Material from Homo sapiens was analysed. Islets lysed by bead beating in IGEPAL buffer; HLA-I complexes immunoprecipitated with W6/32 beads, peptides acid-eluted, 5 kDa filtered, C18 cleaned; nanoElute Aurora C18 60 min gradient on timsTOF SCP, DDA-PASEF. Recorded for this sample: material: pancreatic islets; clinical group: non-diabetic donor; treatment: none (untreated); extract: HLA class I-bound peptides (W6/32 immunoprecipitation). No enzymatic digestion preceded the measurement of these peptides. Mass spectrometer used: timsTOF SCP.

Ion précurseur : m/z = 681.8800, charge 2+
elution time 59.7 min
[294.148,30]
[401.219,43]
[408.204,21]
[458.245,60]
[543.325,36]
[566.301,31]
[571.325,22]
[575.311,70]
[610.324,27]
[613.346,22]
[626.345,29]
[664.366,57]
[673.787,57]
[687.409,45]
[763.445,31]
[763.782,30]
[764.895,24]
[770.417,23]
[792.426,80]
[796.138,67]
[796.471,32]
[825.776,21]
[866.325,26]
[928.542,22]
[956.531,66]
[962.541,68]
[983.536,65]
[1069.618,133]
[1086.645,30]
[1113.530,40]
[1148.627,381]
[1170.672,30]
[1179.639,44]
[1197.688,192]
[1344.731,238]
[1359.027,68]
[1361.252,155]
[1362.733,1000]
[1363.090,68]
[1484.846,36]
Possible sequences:
#1 TLWGIQKELQF (prob. 0.99)
Modifications: none
Monoisotopic mass: 1361.7343 Da
Precursor mass error: +8.1 ppm
Explained intensity: 35%
Bond coverage: 8 of 10
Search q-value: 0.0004
Taxon: Homo sapiens
Measured neutral mass: 1361.745 Da
Order taken from the database: T1-L2, K7-E8
Marked peaks: 294.15 y2+, 664.37 y5+, 792.43 y6+, 962.54 y8+, 1148.63 y9+, 401.22 b3+, 458.25 b4+, 571.33 b5+, 956.53 b8+, 1069.62 b9+, 1197.69 b10+, 566.30 y9-NH3++, 1179.64 b10-H2O+, 928.54 a8+